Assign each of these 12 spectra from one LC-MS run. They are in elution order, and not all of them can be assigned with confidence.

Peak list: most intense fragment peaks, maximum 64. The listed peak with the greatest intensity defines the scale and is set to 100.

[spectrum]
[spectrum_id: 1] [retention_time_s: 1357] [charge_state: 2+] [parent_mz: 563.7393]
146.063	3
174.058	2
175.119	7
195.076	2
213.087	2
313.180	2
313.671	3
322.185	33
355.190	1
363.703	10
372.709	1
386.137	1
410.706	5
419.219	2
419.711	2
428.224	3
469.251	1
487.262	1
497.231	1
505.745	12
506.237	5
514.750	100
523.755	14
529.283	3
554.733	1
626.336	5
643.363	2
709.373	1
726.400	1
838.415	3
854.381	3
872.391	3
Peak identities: 146.063 [a1+] | 174.058 [b1+] | 175.119 [y1+] | 313.180 [y5-H2O++] | 313.671 [y5-NH3++] | 322.185 [y5++] | 363.703 [y6-H3PO4++] | 386.137 [b3-H3PO4+] | 428.224 [y7-H3PO4++] | 469.251 [internal-PSQR] | 514.750 [precursor-H3PO4++] | 529.283 [y4-NH3+] | 554.733 [precursor-H2O++] | 626.336 [y5-NH3+] | 643.363 [y5+] | 726.400 [y6-H3PO4+] | 854.381 [b7-H3PO4+]
Interpretation: [Acetyl]-MET[Phospho]PSQRR
Est. probability: 99%

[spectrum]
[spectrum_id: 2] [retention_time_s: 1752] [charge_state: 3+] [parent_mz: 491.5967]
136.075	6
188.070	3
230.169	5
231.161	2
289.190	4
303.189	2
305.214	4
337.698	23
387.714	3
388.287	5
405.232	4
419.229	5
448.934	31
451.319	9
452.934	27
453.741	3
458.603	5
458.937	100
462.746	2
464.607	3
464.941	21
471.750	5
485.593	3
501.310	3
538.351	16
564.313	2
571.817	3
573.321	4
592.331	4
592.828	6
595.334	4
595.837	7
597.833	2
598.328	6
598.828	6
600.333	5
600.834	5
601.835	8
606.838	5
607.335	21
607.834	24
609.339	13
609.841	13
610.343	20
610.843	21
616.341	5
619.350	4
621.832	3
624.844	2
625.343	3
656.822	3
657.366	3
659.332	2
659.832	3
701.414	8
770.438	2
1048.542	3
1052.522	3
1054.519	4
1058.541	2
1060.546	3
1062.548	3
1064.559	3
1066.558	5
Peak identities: 136.075 [Y immonium] | 231.161 [b1++] | 303.189 [b3++] | 305.214 [tag ion] | 337.698 [b4-H3PO4++] | 419.229 [b5-H3PO4++] | 451.319 [y1+] | 458.937 [precursor-H3PO4+++] | 462.746 [b6-H3PO4++] | 485.593 [precursor-H2O+++] | 501.310 [b2-NH3+] | 538.351 [y2+] | 701.414 [y3+] | 770.438 [y4-H3PO4+]
Interpretation: [TMTpro]-RGSS[Phospho]YSK[TMTpro]
Est. probability: 90%

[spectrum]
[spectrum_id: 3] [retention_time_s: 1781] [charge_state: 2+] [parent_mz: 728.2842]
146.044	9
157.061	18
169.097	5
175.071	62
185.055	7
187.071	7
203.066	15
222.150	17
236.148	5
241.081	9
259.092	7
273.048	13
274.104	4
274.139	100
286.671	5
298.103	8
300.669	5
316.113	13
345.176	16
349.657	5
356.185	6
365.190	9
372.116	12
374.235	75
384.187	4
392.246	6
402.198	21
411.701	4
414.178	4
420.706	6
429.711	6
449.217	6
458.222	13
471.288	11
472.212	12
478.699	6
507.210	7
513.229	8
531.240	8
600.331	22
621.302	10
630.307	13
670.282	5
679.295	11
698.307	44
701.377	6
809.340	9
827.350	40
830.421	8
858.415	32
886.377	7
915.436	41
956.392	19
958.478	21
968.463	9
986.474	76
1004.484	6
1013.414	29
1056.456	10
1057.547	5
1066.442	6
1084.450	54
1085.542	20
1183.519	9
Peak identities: 175.071 [y2-H3PO4+] | 187.071 [internal-EG] | 241.081 [internal-EE-H2O] | 259.092 [internal-EE] | 273.048 [y2+] | 274.139 [y3-H3PO4+] | 298.103 [internal-EEG-H2O] | 316.113 [internal-EEG] | 345.176 [y4-H3PO4+] | 372.116 [y3+] | 402.198 [y5-H3PO4+] | 471.288 [b2-H3PO4+] | 472.212 [b1+] | 531.240 [y6-H3PO4+] | 600.331 [b3-H3PO4+] | 679.295 [precursor-H3PO4++] | 698.307 [b3+] | 809.340 [b4-H2O+] | 827.350 [b4+] | 858.415 [b5-H3PO4+] | 886.377 [y9-H3PO4+] | 915.436 [b6-H3PO4+] | 956.392 [b5+] | 986.474 [b7-H3PO4+] | 1013.414 [b6+] | 1056.456 [a7+] | 1066.442 [b7-H2O+] | 1084.450 [b7+] | 1085.542 [b8-H3PO4+] | 1183.519 [b8+]
Interpretation: [TMTpro]-S[Phospho]PEEEGAVS[Phospho]S
Est. probability: 75%
Alternatives: [TMTpro]-S[Phospho]PEEEGAVSS[Phospho] (confidence 25%)
These differ only in where the modification sits.

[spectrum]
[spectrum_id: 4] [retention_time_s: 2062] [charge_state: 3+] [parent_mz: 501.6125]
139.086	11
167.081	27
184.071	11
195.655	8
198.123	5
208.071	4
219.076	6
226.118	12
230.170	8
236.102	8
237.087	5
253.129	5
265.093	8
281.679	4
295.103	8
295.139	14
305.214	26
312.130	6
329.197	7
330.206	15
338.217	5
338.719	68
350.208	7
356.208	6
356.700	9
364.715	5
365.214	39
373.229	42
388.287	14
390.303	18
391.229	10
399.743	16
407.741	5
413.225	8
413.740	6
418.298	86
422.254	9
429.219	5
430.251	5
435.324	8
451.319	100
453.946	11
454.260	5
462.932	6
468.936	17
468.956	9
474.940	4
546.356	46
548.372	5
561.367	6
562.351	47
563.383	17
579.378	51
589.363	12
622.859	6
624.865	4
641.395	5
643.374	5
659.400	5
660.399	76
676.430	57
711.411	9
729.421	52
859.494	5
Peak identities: 198.123 [internal-PQ-CO] | 226.118 [internal-PQ] | 281.679 [y2-NH3++] | 305.214 [tag ion] | 330.206 [y3-NH3++] | 338.719 [y3++] | 373.229 [y4-H3PO4++] | 390.303 [a1+] | 418.298 [b1+] | 430.251 [y5-H3PO4++] | 451.319 [y1+] | 468.956 [precursor-H3PO4+++] | 546.356 [b2+] | 561.367 [y2-H2O+] | 562.351 [y2-NH3+] | 579.378 [y2+] | 643.374 [b3-NH3+] | 659.400 [y3-NH3+] | 660.399 [b3+] | 676.430 [y3+] | 729.421 [b4-H3PO4+] | 859.494 [y5-H3PO4+]
Interpretation: [TMTpro]-IQNS[Phospho]PQK[TMTpro]
Est. probability: 99%

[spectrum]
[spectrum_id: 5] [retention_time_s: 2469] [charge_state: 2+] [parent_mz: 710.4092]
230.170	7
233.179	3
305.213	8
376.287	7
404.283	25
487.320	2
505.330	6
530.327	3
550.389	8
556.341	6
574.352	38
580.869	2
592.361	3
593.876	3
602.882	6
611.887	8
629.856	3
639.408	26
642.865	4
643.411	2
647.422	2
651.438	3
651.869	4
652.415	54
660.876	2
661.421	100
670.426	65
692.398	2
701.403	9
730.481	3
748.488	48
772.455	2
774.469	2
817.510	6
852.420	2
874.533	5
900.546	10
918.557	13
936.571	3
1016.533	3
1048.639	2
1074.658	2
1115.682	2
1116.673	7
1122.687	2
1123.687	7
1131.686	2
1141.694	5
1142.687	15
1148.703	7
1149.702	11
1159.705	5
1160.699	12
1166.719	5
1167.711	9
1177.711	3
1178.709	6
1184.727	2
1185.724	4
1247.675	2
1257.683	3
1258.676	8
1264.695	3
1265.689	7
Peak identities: 305.213 [tag ion] | 376.287 [a1+] | 404.283 [b1+] | 487.320 [b2-H2O+] | 505.330 [b2+] | 550.389 [y2+] | 574.352 [b3-H3PO4+] | 602.882 [b6-H3PO4++] | 642.865 [b6-H2O++] | 651.438 [y3+] | 651.869 [b6++] | 661.421 [precursor-H3PO4++] | 701.403 [precursor-H2O++] | 730.481 [y4-H2O+] | 748.488 [y4+] | 772.455 [b5-H3PO4+] | 817.510 [y5-H3PO4+] | 852.420 [b5-H2O+] | 918.557 [y6-H3PO4+] | 1016.533 [y6+]
Interpretation: [TMTpro]-VTS[Phospho]PTK[TMTpro]V
Est. probability: 99%

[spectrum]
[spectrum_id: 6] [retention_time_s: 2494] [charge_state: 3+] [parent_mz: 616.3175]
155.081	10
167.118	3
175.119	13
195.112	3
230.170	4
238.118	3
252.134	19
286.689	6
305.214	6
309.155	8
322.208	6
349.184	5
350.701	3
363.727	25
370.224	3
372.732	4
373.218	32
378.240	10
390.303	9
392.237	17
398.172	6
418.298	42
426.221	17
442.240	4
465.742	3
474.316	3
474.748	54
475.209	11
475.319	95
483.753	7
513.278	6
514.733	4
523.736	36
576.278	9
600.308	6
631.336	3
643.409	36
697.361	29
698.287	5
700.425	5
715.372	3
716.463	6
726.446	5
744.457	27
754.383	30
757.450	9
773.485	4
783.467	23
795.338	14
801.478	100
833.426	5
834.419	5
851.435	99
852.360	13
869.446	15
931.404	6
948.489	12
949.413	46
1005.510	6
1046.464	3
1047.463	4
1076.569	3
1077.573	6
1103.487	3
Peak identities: 155.081 [internal-GP] | 167.118 [internal-PP-CO] | 175.119 [y1+] | 195.112 [internal-PP] | 252.134 [internal-GPP] | 305.214 [tag ion] | 309.155 [internal-GPPG] | 349.184 [y7-H3PO4++] | 373.218 [y3+] | 390.303 [a1+] | 398.172 [y7++] | 418.298 [b1+] | 426.221 [y9-H3PO4++] | 442.240 [y4-H3PO4+] | 474.748 [y10-H3PO4++] | 475.209 [y9++] | 475.319 [b2+] | 513.278 [y5-H3PO4+] | 514.733 [y10-H2O++] | 523.736 [y10++] | 600.308 [y6-H3PO4+] | 643.409 [b4+] | 697.361 [y7-H3PO4+] | 698.287 [y6+] | 716.463 [a5+] | 726.446 [b5-H2O+] | 744.457 [b5+] | 754.383 [y8-H3PO4+] | 773.485 [a6+] | 783.467 [b6-H2O+] | 795.338 [y7+] | 801.478 [b6+] | 851.435 [y9-H3PO4+] | 852.360 [y8+] | 931.404 [y9-H2O+] | 948.489 [y10-H3PO4+] | 949.413 [y9+] | 1005.510 [y11-H3PO4+] | 1046.464 [y10+] | 1103.487 [y11+]
Interpretation: [TMTpro]-LGPATGPPGPSAS[Phospho]PTR
Est. probability: 98%

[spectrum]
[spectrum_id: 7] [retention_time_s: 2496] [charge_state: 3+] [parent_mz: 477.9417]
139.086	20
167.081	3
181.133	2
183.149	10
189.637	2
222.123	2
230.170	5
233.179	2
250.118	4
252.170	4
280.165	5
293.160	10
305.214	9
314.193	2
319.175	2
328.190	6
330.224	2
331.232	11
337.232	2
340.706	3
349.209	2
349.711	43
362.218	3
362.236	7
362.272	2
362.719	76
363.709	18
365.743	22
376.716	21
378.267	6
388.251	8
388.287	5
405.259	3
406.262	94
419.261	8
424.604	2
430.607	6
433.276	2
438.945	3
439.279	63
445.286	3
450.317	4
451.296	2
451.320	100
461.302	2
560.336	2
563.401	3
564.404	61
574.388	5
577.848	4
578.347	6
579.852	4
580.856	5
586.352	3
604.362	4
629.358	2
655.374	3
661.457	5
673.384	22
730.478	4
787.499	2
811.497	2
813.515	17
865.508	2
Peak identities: 305.214 [tag ion] | 331.232 [y3++] | 365.743 [y4-H3PO4++] | 378.267 [a1+] | 406.262 [b1+] | 445.286 [precursor-H3PO4+++] | 451.320 [y1+] | 564.404 [y2+] | 586.352 [b3-H2O+] | 604.362 [b3+] | 661.457 [y3+] | 673.384 [b4-H3PO4+] | 730.478 [y4-H3PO4+]
Interpretation: [TMTpro]-TPTS[Phospho]PIK[TMTpro]
Est. probability: 65%
Alternatives: [TMTpro]-TPTS[Phospho]PLK[TMTpro] (confidence 30%)
These differ only by I and L, which have the same mass.

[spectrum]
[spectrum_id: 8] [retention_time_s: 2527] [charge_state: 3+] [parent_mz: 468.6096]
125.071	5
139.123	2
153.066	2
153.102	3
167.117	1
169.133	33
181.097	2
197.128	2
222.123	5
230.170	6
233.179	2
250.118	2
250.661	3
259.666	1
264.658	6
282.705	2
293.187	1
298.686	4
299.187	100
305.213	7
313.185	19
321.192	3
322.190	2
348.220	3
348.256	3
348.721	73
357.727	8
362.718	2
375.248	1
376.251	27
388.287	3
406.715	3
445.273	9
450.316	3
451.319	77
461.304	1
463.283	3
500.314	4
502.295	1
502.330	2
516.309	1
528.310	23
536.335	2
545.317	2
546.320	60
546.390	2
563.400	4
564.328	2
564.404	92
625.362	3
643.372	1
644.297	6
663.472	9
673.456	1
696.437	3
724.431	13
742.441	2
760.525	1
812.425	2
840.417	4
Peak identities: 169.133 [internal-PV-CO] | 197.128 [internal-PV] | 282.705 [y2++] | 305.213 [tag ion] | 348.256 [a1+] | 376.251 [b1+] | 445.273 [b2-H2O+] | 451.319 [y1+] | 463.283 [b2+] | 546.320 [b3-H3PO4+] | 546.390 [y2-H2O+] | 564.404 [y2+] | 643.372 [b4-H3PO4+] | 644.297 [b3+] | 663.472 [y3+] | 742.441 [b5-H3PO4+] | 760.525 [y4+] | 812.425 [a5+] | 840.417 [b5+]
Interpretation: [TMTpro]-AST[Phospho]PVLK[TMTpro]
Est. probability: 95%

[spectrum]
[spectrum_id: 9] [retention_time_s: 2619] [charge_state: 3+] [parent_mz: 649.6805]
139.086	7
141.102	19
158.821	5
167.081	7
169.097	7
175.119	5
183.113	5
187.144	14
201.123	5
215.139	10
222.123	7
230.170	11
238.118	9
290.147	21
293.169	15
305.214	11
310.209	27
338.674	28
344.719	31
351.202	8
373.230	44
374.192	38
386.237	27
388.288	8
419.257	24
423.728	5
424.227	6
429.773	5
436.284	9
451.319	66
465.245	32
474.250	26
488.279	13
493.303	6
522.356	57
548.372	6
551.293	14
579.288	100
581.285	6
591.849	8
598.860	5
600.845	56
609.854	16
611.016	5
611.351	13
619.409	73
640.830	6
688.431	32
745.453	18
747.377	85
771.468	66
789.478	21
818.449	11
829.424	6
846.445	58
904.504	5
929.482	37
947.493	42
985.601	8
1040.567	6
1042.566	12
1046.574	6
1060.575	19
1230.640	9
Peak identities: 141.102 [internal-PA-CO] | 169.097 [internal-PA] | 183.113 [internal-VT-H2O] | 187.144 [internal-TL-CO] | 201.123 [internal-VT] | 215.139 [internal-TL] | 305.214 [tag ion] | 310.209 [y3++] | 344.719 [y4-H3PO4++] | 419.257 [b1+] | 451.319 [y1+] | 522.356 [y2+] | 551.293 [y7++] | 579.288 [b2+] | 619.409 [y3+] | 688.431 [y4-H3PO4+] | 747.377 [b4+] | 789.478 [y5-H3PO4+] | 818.449 [a5+] | 829.424 [b5-NH3+] | 846.445 [b5+] | 929.482 [b6-H2O+] | 947.493 [b6+] | 1042.566 [b7-H2O+] | 1060.575 [b7+] | 1230.640 [b9-H3PO4+]
Interpretation: [TMTpro]-NC[Carbamidomethyl]PAVTLTS[Phospho]PAK[TMTpro]
Est. probability: 99%

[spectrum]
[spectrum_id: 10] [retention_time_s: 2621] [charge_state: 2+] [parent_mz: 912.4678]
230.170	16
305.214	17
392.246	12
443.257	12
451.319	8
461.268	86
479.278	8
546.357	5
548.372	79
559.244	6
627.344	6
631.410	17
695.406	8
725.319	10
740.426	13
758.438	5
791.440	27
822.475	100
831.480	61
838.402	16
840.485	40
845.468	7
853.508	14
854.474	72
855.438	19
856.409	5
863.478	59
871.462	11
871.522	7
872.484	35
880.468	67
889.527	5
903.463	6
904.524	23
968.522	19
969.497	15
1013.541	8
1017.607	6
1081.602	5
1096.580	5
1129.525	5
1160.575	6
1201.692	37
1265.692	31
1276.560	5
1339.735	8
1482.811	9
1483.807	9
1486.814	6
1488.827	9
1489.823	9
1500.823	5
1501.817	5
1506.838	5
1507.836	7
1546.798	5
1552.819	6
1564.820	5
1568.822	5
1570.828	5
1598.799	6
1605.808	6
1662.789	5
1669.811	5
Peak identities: 305.214 [tag ion] | 392.246 [b1+] | 451.319 [y1+] | 461.268 [b2-H3PO4+] | 548.372 [y2+] | 559.244 [b2+] | 631.410 [y3-CH4SO+] | 695.406 [y3+] | 725.319 [b4-H2O+] | 758.438 [b5-H3PO4+] | 791.440 [y4-CH4SO+] | 838.402 [b5-H2O+] | 855.438 [y4+] | 856.409 [b5+] | 863.478 [precursor-H3PO4++] | 871.522 [b6-H3PO4+] | 880.468 [precursor-CH4SO++] | 903.463 [precursor-H2O++] | 904.524 [y5-CH4SO+] | 968.522 [y5+] | 969.497 [b6+] | 1017.607 [y6-CH4SO+] | 1081.602 [y6+] | 1129.525 [b7+] | 1201.692 [y8-CH4SO+] | 1265.692 [y8+] | 1276.560 [b8+]
Interpretation: [TMTpro]-SS[Phospho]PSIIC[Carbamidomethyl]M[Oxidation]PK[TMTpro]
Est. probability: 99%

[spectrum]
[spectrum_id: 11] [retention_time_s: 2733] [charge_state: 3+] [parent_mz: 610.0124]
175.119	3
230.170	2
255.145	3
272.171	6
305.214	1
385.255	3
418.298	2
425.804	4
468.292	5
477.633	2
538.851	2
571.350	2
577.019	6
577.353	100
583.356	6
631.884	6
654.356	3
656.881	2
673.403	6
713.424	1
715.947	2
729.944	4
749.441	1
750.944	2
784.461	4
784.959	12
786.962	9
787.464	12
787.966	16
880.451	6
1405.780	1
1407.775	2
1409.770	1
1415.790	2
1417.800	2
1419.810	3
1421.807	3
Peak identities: 175.119 [y1+] | 255.145 [y2-NH3+] | 272.171 [y2+] | 305.214 [tag ion] | 385.255 [y3+] | 418.298 [b1+] | 425.804 [b2++] | 468.292 [y4-H3PO4+] | 538.851 [b4++] | 577.353 [precursor-H3PO4+++] | 631.884 [b6++] | 654.356 [y6-H3PO4+] | 656.881 [y9-H3PO4++] | 673.403 [b7-H3PO4++] | 729.944 [b8-H3PO4++] | 880.451 [y8-H3PO4+]
Interpretation: [TMTpro]-LK[TMTpro]PEADT[Phospho]LPR
Est. probability: 99%

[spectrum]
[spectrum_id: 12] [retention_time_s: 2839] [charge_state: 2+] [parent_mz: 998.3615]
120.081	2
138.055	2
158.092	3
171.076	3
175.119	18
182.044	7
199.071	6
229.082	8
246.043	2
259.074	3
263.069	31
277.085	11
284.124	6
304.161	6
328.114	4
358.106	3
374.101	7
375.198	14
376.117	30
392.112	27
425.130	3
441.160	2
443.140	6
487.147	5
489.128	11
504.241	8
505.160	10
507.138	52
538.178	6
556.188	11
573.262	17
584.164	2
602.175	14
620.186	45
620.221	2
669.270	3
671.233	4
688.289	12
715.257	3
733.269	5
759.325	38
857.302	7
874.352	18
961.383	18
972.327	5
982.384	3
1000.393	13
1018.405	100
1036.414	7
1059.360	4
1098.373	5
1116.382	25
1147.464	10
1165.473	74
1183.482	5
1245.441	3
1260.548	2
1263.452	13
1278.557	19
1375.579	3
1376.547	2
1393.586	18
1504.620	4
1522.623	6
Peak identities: 120.081 [F immonium] | 158.092 [y1-NH3+] | 175.119 [y1+] | 229.082 [b2+] | 259.074 [internal-M[Oxidation]E-H2O] | 263.069 [internal-DM[Oxidation]] | 277.085 [internal-M[Oxidation]E] | 304.161 [y2+] | 358.106 [b3-H2O+] | 374.101 [internal-DM[Oxidation]E-H2O] | 375.198 [y3+] | 376.117 [b3+] | 392.112 [internal-DM[Oxidation]E] | 441.160 [b4-CH4SO+] | 487.147 [b4-H2O+] | 504.241 [y4+] | 505.160 [b4+] | 507.138 [internal-DM[Oxidation]ED] | 556.188 [b5-CH4SO+] | 573.262 [y5-H3PO4+] | 602.175 [b5-H2O+] | 620.186 [b5+] | 669.270 [b6-CH4SO+] | 671.233 [y5+] | 688.289 [y6-H3PO4+] | 715.257 [b6-H2O+] | 733.269 [b6+] | 759.325 [y7-H3PO4+] | 857.302 [y7+] | 874.352 [y8-H3PO4+] | 961.383 [y9-H3PO4+] | 972.327 [y8+] | 1018.405 [y10-H3PO4+] | 1059.360 [y9+] | 1098.373 [y10-H2O+] | 1116.382 [y10+] | 1165.473 [y11-H3PO4+] | 1245.441 [y11-H2O+] | 1263.452 [y11+] | 1278.557 [y12-H3PO4+] | 1376.547 [y12+] | 1393.586 [y13-H3PO4+] | 1522.623 [y14-H3PO4+]
Interpretation: [Acetyl]-ADM[Oxidation]EDLFGSDADS[Phospho]EAER
Est. probability: 99%

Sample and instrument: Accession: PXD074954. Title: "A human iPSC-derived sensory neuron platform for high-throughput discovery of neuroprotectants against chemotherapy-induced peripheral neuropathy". The sample material stems from Homo sapiens. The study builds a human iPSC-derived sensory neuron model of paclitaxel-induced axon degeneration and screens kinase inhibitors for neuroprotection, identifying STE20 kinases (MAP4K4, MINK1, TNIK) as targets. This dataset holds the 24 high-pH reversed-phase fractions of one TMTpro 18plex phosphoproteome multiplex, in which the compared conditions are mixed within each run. Recorded for this sample: run type: fraction series; extract: Fe-NTA phosphopeptide enrichment; fraction: 13. Protein digestion was performed with trypsin. Spectra were acquired by HCD fragmentation; the instrument was Orbitrap Ascend.